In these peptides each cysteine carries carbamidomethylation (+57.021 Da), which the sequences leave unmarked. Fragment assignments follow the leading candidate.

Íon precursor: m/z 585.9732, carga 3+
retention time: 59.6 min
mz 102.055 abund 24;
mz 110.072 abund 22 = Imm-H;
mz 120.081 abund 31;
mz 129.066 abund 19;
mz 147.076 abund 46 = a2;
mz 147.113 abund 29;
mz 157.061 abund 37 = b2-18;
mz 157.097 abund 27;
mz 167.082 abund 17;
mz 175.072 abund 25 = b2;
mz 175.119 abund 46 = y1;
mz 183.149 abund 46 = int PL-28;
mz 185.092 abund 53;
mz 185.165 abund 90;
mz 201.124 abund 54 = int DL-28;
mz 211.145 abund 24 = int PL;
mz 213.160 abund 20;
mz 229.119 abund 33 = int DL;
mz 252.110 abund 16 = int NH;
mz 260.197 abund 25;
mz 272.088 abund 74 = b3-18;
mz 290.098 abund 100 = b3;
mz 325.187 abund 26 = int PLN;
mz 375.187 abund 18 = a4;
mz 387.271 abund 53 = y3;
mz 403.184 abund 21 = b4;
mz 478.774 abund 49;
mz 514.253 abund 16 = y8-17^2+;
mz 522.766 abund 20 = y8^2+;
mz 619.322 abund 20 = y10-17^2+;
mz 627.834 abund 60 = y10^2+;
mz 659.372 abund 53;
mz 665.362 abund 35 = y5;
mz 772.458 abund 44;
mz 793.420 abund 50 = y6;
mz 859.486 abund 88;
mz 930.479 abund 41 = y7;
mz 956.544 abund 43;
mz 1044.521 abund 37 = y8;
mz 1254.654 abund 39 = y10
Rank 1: SSDLVPLNHQYDVLR - 99%
Elemental formula: C77H122N22O25
Monoisotopic mass: 1754.8951 Da
Matched intensity: 61%
Backbone bonds with an ion: 10 of 14
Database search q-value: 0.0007
Protein match: Uncharacterized protein (PHATRDRAFT_50366, B7GDW4)
Taxon: Phaeodactylum tricornutum
Order not fixed by the main ion series: P6-L7, Y11-D12, V13-L14
Likely co-fragmented peptide: VLPSIGNEVLK [z=2] - y1 147.113, b2 213.160, y2 260.197, y6 659.372, y7 772.458, y8 859.486, y9 956.544

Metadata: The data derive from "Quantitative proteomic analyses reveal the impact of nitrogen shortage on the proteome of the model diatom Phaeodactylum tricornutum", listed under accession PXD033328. This sample is of Phaeodactylum tricornutum origin. Experimental condition: strain: Pt1 CCMP2561; material: cells; time: 7 days. Cleavage enzyme: trypsin. Instrument and fragmentation method: Q Exactive HF, HCD.